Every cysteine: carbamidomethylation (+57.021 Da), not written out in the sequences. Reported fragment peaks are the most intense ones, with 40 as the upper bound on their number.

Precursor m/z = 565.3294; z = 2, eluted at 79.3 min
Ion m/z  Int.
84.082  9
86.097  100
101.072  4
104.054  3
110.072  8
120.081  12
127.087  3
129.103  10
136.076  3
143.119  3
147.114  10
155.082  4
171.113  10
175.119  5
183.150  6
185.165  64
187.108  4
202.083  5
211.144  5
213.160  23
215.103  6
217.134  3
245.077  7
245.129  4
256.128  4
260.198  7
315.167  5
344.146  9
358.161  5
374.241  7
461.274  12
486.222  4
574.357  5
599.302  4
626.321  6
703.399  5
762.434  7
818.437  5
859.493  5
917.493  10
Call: IVVDELSNLK (firm)
PTMs: none; Chemical formula: C50H88N12O17; Calculated mass: 1128.6390 Da; Measured neutral mass: 1128.644 Da
Annotation: 84.082 (imm K-NH3), 86.097 (imm L/I), 129.103 (y1-H2O), 147.114 (y1), 185.165 (a2), 187.108 (VD-CO internal), 202.083 (SN internal), 213.160 (b2), 215.103 (VD internal), 245.077 (DE internal), 260.198 (y2), 315.167 (LSN internal), 344.146 (VDE internal), 358.161 (DEL internal), 374.241 (y3), 461.274 (y4), 574.357 (y5), 703.399 (y6), 818.437 (y7), 917.493 (y8)

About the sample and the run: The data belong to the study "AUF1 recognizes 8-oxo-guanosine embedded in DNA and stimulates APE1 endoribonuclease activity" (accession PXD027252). The sample was prepared from Homo sapiens. Recorded for this sample: treatment: bait: dsDNA with 8-oxo-riboG. Proteolytic enzyme: trypsin. Fragmentation: HCD; instrument: Q Exactive.